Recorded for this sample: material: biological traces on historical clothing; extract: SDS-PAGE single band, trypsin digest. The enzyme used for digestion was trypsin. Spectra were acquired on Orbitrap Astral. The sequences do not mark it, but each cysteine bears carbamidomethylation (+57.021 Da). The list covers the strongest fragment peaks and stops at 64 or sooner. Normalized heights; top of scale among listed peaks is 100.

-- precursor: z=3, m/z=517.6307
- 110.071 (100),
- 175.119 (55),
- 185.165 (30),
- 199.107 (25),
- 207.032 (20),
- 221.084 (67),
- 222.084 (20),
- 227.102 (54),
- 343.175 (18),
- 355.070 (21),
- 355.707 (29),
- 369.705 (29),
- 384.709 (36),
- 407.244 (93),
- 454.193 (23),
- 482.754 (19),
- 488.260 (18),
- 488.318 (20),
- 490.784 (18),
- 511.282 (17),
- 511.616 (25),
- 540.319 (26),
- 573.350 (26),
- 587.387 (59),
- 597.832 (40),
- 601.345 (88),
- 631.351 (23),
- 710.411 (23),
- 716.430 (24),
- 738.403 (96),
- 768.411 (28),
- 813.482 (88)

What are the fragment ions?
110.071 imm. H | 175.119 y1 | 199.107 internal-PE-CO | 227.102 internal-PE | 369.705 b6^2+ | 407.244 y7^2+ | 482.754 b8^2+ | 488.260 b4 | 488.318 y4 | 573.350 a5 | 587.387 y5 | 601.345 b5 | 710.411 a6 | 716.430 y6 | 738.403 b6 | 813.482 y7

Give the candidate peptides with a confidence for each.
SRPFIHPEVSLLR
Reliability: 99%

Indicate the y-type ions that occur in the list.
y1, y4, y5, y6 and y7.

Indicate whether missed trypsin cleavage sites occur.
No, none.

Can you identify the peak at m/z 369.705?
m/z 369.705 is labelled b6^2+, which refers to the first 6 residues (SRPFIH), charge 2+.

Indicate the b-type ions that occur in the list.
b4, b5, b6 and b8.